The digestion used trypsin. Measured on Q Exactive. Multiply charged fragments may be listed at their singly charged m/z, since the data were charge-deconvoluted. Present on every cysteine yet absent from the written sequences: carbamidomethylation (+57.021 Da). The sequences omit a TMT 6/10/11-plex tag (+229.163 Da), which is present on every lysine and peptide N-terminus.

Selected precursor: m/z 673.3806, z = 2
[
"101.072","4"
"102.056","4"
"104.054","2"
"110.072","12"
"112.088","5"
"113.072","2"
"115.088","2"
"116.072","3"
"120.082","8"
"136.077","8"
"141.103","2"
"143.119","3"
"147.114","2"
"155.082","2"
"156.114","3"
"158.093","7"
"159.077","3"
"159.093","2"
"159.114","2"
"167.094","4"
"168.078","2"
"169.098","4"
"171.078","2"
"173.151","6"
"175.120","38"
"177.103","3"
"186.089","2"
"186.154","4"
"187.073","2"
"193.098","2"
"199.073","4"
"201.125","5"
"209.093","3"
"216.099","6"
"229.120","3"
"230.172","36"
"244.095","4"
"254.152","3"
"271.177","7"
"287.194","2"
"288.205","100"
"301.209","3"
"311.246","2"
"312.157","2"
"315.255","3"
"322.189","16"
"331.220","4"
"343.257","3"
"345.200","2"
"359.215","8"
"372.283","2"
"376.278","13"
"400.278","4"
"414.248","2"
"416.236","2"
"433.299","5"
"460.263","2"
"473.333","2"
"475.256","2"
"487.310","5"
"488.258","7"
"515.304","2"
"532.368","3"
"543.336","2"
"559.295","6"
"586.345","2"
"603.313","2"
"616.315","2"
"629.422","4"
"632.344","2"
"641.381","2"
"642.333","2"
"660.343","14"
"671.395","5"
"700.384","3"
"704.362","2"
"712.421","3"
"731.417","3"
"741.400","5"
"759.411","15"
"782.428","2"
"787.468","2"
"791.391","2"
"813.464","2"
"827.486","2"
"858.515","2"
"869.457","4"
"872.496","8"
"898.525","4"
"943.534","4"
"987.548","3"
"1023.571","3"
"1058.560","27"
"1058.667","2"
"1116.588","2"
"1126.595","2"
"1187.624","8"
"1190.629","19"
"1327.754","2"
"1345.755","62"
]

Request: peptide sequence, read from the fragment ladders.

The precursor m/z of 673.3806 at charge 2+ translates to a neutral mass of 1344.747 Da.

Starting from water plus a proton (19.018), the y series reads from the C-terminus:
y1 175.120: +156.102 = R
y2 288.205: +113.085 = L/I
y(n) 787.468: +499.263 = a gap that this step does not resolve
y(n) 858.515: +71.047 = A
y(n) 987.548: +129.033 = perhaps E
How far from the last y ion to MH+? 358.21 = E with the terminal +229.16

b ions: N-terminus first, starting mass one proton (1.007):
b1 359.215: +358.208 = E with the terminal +229.16
b2 488.258: +129.043 = perhaps E
b3 559.295: +71.037 = A
b4 660.343: +101.048 = T
b5 759.411: +99.068 = V
b6 872.496: +113.085 = L/I
b7 943.534: +71.038 = A
b8 1058.560: +115.026 = D
From the last b ion up to MH+ less water: 269.18 = possibly L/I + R (order not shown)

So far the sequence reads E<129.043>ATVLADLR, with masses in place of the unread parts. Leu and Ile weigh the same, so both are written L.

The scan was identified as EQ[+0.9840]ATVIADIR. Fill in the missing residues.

129.043: Q[+0.9840], 129.043 by calculation
The whole peptide comes to 1344.745 Da, against 1344.747 measured.

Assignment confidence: 0.99
Peak annotations:
  102.056 imm. E
  112.088 imm. R-NH3
  158.093 y1-NH3
  159.077 int(AD-CO)
  175.120 y1
  187.073 int(AD)
  201.125 int(TV)
  229.120 int(DI)
  230.172 tag ion
  271.177 y2-NH3
  288.205 y2
  331.220 a1
  359.215 b1
  460.263 a2
  488.258 b2
  559.295 b3
  632.344 a4
  642.333 b4-H2O
  660.343 b4
  731.417 a5
  741.400 b5-H2O
  759.411 b5
  787.468 y7
  858.515 y8
  872.496 b6
  943.534 b7
  987.548 y9
  1058.560 b8
  1345.755 p